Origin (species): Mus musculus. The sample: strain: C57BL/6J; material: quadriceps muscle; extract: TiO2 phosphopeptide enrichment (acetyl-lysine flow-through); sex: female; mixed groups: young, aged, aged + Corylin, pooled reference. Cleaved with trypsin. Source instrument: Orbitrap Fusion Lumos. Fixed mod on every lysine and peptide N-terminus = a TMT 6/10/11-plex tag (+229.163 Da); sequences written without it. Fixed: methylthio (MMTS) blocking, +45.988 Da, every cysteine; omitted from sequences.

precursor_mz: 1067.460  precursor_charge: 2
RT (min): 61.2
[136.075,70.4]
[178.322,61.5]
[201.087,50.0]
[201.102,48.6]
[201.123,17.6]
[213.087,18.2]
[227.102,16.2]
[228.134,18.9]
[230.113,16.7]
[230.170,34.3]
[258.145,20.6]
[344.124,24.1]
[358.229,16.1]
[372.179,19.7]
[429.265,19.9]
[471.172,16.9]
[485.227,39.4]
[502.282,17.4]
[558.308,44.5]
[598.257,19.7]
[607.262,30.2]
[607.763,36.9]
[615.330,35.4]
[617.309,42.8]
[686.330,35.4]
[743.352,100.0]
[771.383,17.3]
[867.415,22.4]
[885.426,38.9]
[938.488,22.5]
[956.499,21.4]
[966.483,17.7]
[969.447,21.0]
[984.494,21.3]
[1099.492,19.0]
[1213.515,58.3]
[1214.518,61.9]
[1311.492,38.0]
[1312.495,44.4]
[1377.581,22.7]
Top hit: GTGGDS[+79.9663]GPEEDYLSLGAEA (probable)
Mods: phosphorylation on S6 | Explained intensity: 47% | Cleavages seen: 3 of 18 | Protein match: Synaptopodin-2 (Synpo2, Q91YE8) | Stretches of unproven order: G1-G4, S6-D11, Y12-A19
Fragment matches:
* 136.075 = imm Y
* 201.087 = y2-H2O
* 230.170 = cleaved tag
* 258.145 = int SLG
* 471.172 = int PEED
* 502.282 = b4
* 617.309 = b5
* 686.330 = b6-H3PO4
* 743.352 = b7-H3PO4
* 969.447 = b9-H3PO4
* 1213.515 = b11-H3PO4
* 1214.518 = b11-H3PO4 13C
* 1311.492 = b11
* 1312.495 = b11 13C